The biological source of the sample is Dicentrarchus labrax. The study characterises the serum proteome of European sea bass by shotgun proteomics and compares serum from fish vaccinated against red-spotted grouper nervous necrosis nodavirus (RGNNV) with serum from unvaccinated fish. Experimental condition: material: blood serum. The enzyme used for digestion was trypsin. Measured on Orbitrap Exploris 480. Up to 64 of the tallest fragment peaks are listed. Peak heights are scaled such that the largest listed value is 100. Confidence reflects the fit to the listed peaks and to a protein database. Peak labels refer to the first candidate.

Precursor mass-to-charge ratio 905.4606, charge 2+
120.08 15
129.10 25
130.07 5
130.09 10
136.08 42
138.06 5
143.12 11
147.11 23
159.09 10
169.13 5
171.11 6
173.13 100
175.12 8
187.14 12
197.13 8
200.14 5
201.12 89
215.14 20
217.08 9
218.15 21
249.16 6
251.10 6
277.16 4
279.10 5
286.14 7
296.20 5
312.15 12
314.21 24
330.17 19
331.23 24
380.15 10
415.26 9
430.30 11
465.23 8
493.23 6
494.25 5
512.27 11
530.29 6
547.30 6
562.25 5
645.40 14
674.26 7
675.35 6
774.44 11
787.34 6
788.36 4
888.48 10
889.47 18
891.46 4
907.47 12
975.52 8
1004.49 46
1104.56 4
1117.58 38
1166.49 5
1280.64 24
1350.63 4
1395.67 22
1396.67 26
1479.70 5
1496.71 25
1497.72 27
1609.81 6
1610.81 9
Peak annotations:
147.11,y1 +K
218.15,y2 +A
331.23,y3 +L
430.30,y4 +V
645.40,y6 +SQ
774.44,y7 +E
889.47,y8 +D
1004.49,y9 +D
1117.58,y10 +L
1280.64,y11 +Y
1395.67,y12 +D
1496.71,y13 +T
1609.81,y14 +L
201.12,b2 +SI
314.21,b3 +L
415.26,b4 +T
129.10,y1-H2O
130.09,y1-NH3
200.14,y2-H2O
296.20,b3-H2O
512.27,b5-H2O
173.13,a2
187.14,internal-LT-CO
197.13,internal-LT-H2O
215.14,internal-LT
217.08,internal-TD
249.16,internal-YL-CO
251.10,internal-DY-CO
277.16,internal-YL
279.10,internal-DY
312.15,internal-LTD-H2O
330.17,internal-LTD
380.15,internal-TDY
493.23,internal-LTDY
136.08,immonium Y
1396.67,y12 13C
1497.72,y13 13C
1610.81,y14 13C
Candidate sequences:
  SILTDYLDDESQVLAK - 99%
PTMs: none | Chemical formula: C79H128N18O30 | Explained intensity: 82% | Protein: Sulfhydryl oxidase (qsox1, A0A8C4HSY1) | Residues: 546-561 | Species: Dicentrarchus labrax | Measured neutral mass: 1808.907 Da